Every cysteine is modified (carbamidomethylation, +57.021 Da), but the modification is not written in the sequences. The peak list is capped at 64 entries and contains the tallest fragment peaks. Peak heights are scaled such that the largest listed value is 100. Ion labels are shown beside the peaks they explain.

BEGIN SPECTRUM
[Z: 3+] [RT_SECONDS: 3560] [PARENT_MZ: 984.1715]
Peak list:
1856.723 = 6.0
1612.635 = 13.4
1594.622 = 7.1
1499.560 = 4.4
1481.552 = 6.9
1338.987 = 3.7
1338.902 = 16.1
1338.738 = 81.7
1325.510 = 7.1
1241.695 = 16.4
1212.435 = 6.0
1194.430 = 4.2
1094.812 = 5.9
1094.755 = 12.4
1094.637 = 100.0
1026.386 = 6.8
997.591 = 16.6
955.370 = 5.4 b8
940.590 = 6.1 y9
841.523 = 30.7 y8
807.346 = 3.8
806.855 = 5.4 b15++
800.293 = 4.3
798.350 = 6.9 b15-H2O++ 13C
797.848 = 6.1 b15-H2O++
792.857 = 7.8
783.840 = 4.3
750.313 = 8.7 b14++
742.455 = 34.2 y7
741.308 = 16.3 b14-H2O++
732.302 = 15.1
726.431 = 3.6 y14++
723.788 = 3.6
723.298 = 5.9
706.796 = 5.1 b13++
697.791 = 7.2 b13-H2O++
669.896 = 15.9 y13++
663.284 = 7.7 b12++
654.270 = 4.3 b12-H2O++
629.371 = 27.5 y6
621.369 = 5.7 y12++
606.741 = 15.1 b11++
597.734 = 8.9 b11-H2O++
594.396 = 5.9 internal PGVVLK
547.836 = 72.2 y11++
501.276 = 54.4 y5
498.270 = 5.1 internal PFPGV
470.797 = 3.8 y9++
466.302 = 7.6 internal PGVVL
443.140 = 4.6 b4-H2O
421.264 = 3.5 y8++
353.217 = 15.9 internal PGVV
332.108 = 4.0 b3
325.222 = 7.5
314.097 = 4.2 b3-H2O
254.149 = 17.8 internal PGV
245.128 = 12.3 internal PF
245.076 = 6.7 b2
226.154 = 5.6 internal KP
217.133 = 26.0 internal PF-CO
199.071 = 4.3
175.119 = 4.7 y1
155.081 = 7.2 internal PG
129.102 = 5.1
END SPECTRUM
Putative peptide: EDSENKDHAGEISSLPFPGVVLKPAASR, probability 99%
PTMs: none
Precursor mass error: +3.2 ppm
Matched intensity: 56%
Bond coverage: 16 of 27
Protein: FYN-binding protein 1 (FYB1, O15117)
Taxon: Homo sapiens
Observed mass: 2949.493 Da
Residues the ladder does not order: E1-D2, E4-H8, A9-E11, P18-G19, P24-S27

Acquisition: The sample originates from Homo sapiens. Recorded for this sample: clinical group: histologically normal; time: adult; material: CD8+ T cells; extract: basic reversed-phase peptide fractionation; method: basic reversed-phase fractionation, LTQ Orbitrap Elite; fraction: 24. The protease used was trypsin. The method of fragmentation was HCD.